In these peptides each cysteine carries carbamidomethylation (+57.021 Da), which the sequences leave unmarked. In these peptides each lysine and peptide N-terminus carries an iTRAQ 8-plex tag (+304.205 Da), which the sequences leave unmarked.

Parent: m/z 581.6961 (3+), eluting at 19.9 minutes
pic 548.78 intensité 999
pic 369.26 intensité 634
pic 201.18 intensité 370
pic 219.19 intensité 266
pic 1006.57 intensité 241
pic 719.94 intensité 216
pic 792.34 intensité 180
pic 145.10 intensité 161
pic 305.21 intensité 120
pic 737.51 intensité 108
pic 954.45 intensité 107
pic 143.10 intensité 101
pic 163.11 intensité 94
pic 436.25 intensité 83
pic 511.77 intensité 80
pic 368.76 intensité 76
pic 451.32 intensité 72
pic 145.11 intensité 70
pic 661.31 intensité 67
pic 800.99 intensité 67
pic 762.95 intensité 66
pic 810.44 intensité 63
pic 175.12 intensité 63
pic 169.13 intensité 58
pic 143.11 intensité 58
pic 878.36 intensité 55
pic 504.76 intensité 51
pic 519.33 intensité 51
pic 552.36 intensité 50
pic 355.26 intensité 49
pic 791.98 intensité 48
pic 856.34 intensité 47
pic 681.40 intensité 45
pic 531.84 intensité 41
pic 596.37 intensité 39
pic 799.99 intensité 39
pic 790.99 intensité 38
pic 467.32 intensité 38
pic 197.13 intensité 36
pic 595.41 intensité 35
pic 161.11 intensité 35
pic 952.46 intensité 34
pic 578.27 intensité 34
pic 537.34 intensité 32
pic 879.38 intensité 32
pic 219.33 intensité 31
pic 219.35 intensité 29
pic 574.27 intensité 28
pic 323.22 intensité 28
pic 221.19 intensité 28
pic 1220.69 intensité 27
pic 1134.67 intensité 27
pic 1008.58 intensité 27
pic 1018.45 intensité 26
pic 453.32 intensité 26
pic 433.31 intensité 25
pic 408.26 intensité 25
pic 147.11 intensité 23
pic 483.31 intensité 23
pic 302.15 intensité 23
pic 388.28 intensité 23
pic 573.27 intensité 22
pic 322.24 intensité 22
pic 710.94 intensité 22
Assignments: 451.32 (y1 +K); 552.36 (y2 +T); 681.40 (y3 +E); 810.44 (y4 +E); 1006.57 (y6 +PV); 737.51 (b1 +K); 369.26 (b1++); 467.32 (b3++ +PV); 531.84 (b4++ +E); 596.37 (b5++ +E); 433.31 (y1-H2O); 305.21 (whole tag)
Top hit: KPVEETK - near certain
Modified residues: only the fixed ones
Mass error: -2.4 ppm
Explained intensity: 26%
Cleavages seen: 5 of 6
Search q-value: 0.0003
Protein match: NAD-dependent deacetylase sirtuin-2 (C7M84_006329, A0A3R7M8U0)

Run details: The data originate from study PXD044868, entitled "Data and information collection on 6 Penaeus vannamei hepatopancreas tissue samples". Sample origin: Penaeus vannamei. Experimental condition: material: hepatopancreas; treatment: white spot syndrome virus infection; time: 12 h post infection. The protease here was trypsin. MS/MS acquired on Q Exactive HF.